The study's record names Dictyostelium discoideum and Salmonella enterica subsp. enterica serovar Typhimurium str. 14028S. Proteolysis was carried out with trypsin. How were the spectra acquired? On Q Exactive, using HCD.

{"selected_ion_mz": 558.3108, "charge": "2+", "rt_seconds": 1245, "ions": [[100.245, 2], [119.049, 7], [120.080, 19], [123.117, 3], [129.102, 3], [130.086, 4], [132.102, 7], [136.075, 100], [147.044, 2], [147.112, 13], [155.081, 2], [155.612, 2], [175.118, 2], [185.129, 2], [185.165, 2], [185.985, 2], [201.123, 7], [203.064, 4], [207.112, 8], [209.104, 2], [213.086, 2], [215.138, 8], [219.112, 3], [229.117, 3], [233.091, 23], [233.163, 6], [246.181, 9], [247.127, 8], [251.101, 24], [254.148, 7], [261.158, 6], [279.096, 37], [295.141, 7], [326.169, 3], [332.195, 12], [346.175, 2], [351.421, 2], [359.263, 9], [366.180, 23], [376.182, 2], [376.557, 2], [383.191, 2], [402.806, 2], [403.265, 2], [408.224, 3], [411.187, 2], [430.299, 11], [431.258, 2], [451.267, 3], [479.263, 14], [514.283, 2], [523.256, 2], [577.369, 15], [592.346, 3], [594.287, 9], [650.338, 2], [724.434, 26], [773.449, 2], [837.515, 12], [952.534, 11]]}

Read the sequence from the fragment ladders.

For precursor m/z 558.3108 and charge 2+: neutral mass 1114.607 Da.

Reading the y ions from the C-terminus, with water plus a proton (19.018) as the start:
y1 147.112: +128.094 = K
y2 246.181: +99.069 = V
y3 359.263: +113.082 = L/I
y4 430.299: +71.036 = A
y5 577.369: +147.070 = F
y6 724.434: +147.065 = F
y7 837.515: +113.081 = L/I
y8 952.534: +115.019 = D
Between the last y ion and the whole peptide (MH+): 163.08 = Y

YDIFFALVK matches; calculated mass 1114.606 Da. The mass differences alone cannot distinguish L from I.

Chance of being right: 0.99
Fragment ions: 120.080 -> imm(F), 129.102 -> y1-H2O, 130.086 -> y1-NH3, 136.075 -> imm(Y), 147.112 -> y1, 185.129 -> int AL, 201.123 -> int DI-CO, 219.112 -> int FA, 229.117 -> int DI, 233.163 -> int IF-CO, 246.181 -> y2, 251.101 -> a2, 261.158 -> int IF, 279.096 -> b2, 295.141 -> int FF, 332.195 -> int FAL, 359.263 -> y3, 366.180 -> int FFA, 376.182 -> int DIF, 408.224 -> int IFF, 430.299 -> y4, 479.263 -> int IFFA, 577.369 -> y5, 724.434 -> y6, 837.515 -> y7, 952.534 -> y8